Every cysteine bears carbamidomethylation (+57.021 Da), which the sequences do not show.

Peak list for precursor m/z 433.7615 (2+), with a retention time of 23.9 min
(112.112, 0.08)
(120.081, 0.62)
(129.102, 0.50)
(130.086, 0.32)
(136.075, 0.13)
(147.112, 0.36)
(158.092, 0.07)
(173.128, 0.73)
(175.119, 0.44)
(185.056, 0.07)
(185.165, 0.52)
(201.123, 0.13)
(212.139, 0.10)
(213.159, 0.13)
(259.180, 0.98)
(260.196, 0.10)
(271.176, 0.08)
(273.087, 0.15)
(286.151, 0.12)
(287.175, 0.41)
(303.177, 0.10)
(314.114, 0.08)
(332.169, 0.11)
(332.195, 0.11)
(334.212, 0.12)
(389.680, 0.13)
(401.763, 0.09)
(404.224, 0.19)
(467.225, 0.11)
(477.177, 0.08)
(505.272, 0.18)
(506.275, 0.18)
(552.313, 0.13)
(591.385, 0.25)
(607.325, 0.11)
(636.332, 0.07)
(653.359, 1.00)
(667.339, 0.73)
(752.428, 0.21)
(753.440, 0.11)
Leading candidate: IVTTYIR picked at isotope +1
Confidence: 0.85
Next best: M(ox)KFALLK (0.10)
Modifications: none
Cleavages seen: 4 of 6
Neutral mass: 865.508 Da (M+1 peak)
Peaks accounted for, assuming the first:
(112.112, 0.08) [?]
(120.081, 0.62) [?]
(129.102, 0.50) [?]
(130.086, 0.32) [?]
(136.075, 0.13) [imm. Y]
(147.112, 0.36) [?]
(158.092, 0.07) [y1-NH3]
(173.128, 0.73) [?]
(175.119, 0.44) [y1]
(185.056, 0.07) [?]
(185.165, 0.52) [a2]
(201.123, 0.13) [?]
(212.139, 0.10) [?]
(213.159, 0.13) [b2]
(259.180, 0.98) [?]
(260.196, 0.10) [?]
(271.176, 0.08) [y2-NH3]
(273.087, 0.15) [?]
(286.151, 0.12) [?]
(287.175, 0.41) [?]
(303.177, 0.10) [?]
(314.114, 0.08) [?]
(332.169, 0.11) [?]
(332.195, 0.11) [?]
(334.212, 0.12) [?]
(389.680, 0.13) [?]
(401.763, 0.09) [?]
(404.224, 0.19) [?]
(467.225, 0.11) [?]
(477.177, 0.08) [?]
(505.272, 0.18) [?]
(506.275, 0.18) [?]
(552.313, 0.13) [y4]
(591.385, 0.25) [?]
(607.325, 0.11) [?]
(636.332, 0.07) [y5-NH3]
(653.359, 1.00) [y5]
(667.339, 0.73) [?]
(752.428, 0.21) [y6]
(753.440, 0.11) [?]

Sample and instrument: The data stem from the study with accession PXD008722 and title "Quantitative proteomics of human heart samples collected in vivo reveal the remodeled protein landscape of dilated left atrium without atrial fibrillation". Species of origin: Homo sapiens. Conditions of this sample: material: right atrium biopsy; clinical group: mitral valve regurgitation; fraction: 3. enzyme=trypsin. Fragmentation: HCD; instrument: Q Exactive.